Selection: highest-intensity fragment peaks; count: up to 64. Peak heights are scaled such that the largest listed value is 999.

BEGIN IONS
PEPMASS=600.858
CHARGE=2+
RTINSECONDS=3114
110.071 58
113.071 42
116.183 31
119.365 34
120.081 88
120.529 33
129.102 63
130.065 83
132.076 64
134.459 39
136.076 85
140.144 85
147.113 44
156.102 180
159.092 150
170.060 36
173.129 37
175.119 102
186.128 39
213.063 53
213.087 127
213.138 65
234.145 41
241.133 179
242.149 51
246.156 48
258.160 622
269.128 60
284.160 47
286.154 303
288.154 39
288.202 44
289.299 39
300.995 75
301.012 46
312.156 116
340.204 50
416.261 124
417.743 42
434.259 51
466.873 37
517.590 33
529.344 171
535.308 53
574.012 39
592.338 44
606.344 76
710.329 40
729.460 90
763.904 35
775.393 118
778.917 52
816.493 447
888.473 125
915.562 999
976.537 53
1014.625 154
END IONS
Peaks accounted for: 175.119 = y1 | 246.156 = y2 | 416.261 = y4 | 529.344 = y5 | 729.460 = y6 | 816.493 = y7 | 915.562 = y8 | 1014.625 = y9 | 286.154 = b2 | 258.160 = a2 | 592.338 = precursor-NH3 2+ | 242.149 = internal-AVA | 288.154 = internal-SK[Lactyl] | 159.092 = W immonium
Top hit: WVVSK[Lactyl]LAVAR
Posterior probability: 90%
Competing matches: none close
Mods: lactylation on K5; Explained intensity: 55%; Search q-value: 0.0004; Protein: Medium-chain acyl-CoA ligase ACSF2, mitochondrial (LOC113217278, A0A9C6U0U2); Location: 88-97

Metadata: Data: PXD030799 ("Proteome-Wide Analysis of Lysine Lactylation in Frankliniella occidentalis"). organism=Frankliniella sp. BIOUG14947-G11. The sample: material: whole insect; extract: anti-lactyllysine immunoaffinity enrichment. Protease for the digest: trypsin. The instrument in this experiment was Q Exactive HF; ions were fragmented by HCD.